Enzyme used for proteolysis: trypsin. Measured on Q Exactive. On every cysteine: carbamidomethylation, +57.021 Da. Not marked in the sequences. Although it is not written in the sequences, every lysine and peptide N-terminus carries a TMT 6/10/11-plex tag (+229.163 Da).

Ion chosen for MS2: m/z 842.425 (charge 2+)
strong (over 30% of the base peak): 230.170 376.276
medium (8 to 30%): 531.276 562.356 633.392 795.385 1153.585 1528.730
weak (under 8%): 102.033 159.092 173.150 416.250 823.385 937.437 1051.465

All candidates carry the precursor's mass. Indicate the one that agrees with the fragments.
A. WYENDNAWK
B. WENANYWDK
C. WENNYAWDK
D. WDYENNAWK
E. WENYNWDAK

D, peptide WDYENNAWK.

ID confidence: near certain
Ions assigned: 376.276 y_1, 562.356 y_2, 633.392 y_3, 1153.585 y_7, 416.250 b_1, 531.276 b_2, 823.385 b_4, 1051.465 b_6, 795.385 a_4, 159.092 W immonium, 230.170 cleaved tag